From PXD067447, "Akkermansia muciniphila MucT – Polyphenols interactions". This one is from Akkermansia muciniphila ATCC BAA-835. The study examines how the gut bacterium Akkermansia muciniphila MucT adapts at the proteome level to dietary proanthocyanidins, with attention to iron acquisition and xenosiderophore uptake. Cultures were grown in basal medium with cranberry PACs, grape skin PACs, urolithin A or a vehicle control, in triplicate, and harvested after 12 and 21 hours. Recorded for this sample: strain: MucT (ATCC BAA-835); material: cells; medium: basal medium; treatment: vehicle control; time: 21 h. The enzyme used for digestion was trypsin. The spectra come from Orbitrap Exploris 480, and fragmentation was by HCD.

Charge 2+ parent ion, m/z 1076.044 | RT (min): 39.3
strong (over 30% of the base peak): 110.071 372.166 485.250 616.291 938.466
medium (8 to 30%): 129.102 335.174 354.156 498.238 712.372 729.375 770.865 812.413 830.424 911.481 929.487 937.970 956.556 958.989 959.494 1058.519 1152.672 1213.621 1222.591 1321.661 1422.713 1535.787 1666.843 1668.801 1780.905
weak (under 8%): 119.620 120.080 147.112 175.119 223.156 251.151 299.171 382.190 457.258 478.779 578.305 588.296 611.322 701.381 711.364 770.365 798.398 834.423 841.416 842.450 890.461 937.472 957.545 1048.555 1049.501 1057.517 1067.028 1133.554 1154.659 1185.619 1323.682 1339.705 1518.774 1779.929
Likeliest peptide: SFHIMLTVFHPETLYGMK (prob. 99%)
Modifications: none | Formula: C101H151N23O25S2 | Cleavages seen: 15 of 17 | Protein: Uncharacterized protein (Amuc_1219, B2URF9) | Position in protein: 48-65 | Species: Akkermansia muciniphila | Observed mass: 2150.073 Da
Assigned peaks:
147.112  y_1
335.174  y_3
498.238  y_4
611.322  y_5
712.372  y_6
841.416  y_7
938.466  y_8
1222.591  y_10
1321.661  y_11
1422.713  y_12
1535.787  y_13
1666.843  y_14
1779.929  y_15
890.461  y_15++
958.989  y_16++
372.166  b_3
485.250  b_4
616.291  b_5
729.375  b_6
830.424  b_7
929.487  b_8
1213.621  b_10
937.472  b_16++
129.102  y_1-H2O
1057.517  y_9-H2O
1518.774  y_13-NH3
354.156  b_3-H2O
711.364  b_6-H2O
812.413  b_7-H2O
911.481  b_8-H2O
457.258  a_4
588.296  a_5
701.381  a_6
1185.619  a_10
1067.028  precursor-H2O++
223.156  int(HI-CO)
251.151  int(HI)
382.190  int(HIM)
110.071  imm(H)
120.080  imm(F)
937.970  b_16++ isotope
959.494  y_16++ isotope